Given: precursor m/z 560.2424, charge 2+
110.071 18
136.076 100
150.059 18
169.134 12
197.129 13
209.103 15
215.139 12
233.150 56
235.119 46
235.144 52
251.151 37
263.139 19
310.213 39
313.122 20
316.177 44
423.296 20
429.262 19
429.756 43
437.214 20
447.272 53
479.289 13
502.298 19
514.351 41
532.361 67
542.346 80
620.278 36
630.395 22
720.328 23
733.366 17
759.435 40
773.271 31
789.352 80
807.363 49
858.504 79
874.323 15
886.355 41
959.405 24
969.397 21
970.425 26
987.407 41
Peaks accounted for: 110.071: imm. H | 136.076: imm. Y | 150.059: y1 | 209.103: b2 | 313.122: y2 | 437.214: b4 | 720.328: b7 | 789.352: b8-H2O | 807.363: b8 | 970.425: b9
Best hit: AHIDPDASYM
Conf.: almost certain, 99%
PTMs: none
Precursor mass error: -0.0 ppm
Bond coverage: 5 of 9
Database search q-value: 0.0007
Source protein: Target of rapamycin complex subunit LST8 (MLST8, Q9BVC4)
Protein's organism: Homo sapiens
Observed mass: 1118.470 Da
Apparently also in the isolation window: YVVEKVLDR (2+, m/z 560.82): 263.139: b2 | 502.298: y4 | 630.395: y5 | 759.435: y6 | 858.504: y7

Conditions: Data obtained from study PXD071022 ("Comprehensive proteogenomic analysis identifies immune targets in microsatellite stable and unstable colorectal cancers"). The analysed material came from Homo sapiens. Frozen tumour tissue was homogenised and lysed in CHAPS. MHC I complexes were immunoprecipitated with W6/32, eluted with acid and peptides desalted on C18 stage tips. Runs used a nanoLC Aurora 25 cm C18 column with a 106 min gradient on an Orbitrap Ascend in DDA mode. Recorded for this sample: material: primary tumor tissue (colon); clinical group: colorectal adenocarcinoma; extract: HLA class I peptides (W6/32 immunoprecipitation). These peptides were analyzed without prior protease digestion. The mass spectrometer used for acquisition was Orbitrap Ascend.